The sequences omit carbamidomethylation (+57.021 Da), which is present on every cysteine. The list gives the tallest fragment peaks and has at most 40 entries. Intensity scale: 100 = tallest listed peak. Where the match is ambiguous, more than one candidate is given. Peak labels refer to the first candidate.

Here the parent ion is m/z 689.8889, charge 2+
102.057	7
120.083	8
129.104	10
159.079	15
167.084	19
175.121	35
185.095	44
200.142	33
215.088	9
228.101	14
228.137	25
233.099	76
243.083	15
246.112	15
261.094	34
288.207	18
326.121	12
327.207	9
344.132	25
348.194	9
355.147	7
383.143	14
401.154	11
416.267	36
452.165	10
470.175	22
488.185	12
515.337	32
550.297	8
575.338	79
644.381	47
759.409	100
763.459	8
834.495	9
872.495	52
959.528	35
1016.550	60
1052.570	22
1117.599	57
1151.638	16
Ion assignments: y1 (175.121); y6 (763.459); y7 (834.495); y9 (1052.570); y10 (1151.638); b2 (228.137); b3 (327.207); a2 (200.142)
Top candidate: NIVSMAYSPLKR [fairly high]
Theoretical neutral mass: 1377.7439 Da; Error: +14.1 ppm; Cleavages seen: 5 of 11; Order not fixed by the main ion series: N1-I2, S4-M5, Y7-K11

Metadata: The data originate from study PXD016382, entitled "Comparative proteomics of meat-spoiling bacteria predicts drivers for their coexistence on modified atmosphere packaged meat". The sample: material: bacterial cells; medium: meat simulation medium; time: exponential growth phase. Digested with trypsin. For these measurements the instrument was Q Exactive HF-X and fragmentation was done by HCD.